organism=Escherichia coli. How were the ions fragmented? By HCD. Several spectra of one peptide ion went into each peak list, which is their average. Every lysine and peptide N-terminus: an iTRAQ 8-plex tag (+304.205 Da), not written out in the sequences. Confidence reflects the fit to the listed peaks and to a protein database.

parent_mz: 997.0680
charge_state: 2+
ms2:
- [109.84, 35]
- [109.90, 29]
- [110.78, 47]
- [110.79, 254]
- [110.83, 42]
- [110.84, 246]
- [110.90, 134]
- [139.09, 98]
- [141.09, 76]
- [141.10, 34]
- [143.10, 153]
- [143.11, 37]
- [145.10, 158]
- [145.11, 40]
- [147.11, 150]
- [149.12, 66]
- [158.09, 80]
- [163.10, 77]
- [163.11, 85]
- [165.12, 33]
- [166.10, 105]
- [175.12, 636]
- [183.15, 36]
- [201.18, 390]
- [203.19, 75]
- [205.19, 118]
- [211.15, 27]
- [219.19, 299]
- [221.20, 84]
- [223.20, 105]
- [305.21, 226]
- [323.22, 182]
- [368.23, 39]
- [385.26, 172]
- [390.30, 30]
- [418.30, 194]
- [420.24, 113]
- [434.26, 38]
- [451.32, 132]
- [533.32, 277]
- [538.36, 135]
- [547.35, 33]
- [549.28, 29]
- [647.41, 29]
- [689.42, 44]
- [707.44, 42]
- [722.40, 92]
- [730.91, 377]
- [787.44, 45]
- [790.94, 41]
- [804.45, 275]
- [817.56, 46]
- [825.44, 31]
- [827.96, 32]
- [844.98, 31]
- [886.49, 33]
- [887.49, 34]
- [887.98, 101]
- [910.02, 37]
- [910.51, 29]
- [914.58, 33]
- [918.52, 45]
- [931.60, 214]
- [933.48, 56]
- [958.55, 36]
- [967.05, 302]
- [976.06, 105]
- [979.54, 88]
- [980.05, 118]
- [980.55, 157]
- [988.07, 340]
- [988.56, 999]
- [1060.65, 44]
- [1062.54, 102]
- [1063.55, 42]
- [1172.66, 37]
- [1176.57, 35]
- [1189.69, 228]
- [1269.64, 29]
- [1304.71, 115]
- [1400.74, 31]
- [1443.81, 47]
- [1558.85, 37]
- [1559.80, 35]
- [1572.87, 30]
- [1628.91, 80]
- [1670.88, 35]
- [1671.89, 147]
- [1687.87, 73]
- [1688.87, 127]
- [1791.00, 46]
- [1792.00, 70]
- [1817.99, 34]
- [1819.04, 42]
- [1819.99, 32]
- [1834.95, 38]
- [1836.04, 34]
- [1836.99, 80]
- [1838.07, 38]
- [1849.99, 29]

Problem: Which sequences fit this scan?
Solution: IDRDEENKPIR
How sure: 0.99

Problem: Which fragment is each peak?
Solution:
m/z 158.09: y1-17
m/z 175.12: y1
m/z 183.15: int. PI-28
m/z 211.15: int. PI
m/z 305.21: intact tag
m/z 368.23: y3-17
m/z 385.26: y3
m/z 390.30: a1
m/z 418.30: b1
m/z 533.32: b2
m/z 547.35: int. NK
m/z 689.42: b3
m/z 722.40: y9-17^2
m/z 730.91: y9^2
m/z 787.44: b4-17
m/z 804.45: b4
m/z 817.56: y4
m/z 910.02: b10^2
m/z 910.51: b10^2+i
m/z 914.58: y5-17
m/z 931.60: y5
m/z 988.07: prec-18^2
m/z 988.56: prec-17^2
m/z 1060.65: y6
m/z 1062.54: b6
m/z 1063.55: b6+i
m/z 1172.66: y7-17
m/z 1176.57: b7
m/z 1189.69: y7
m/z 1304.71: y8
m/z 1791.00: a10
m/z 1792.00: a10+i
m/z 1819.04: b10

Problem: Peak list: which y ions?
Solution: y1, y3, y4, y5, y6, y7, y8 and y9.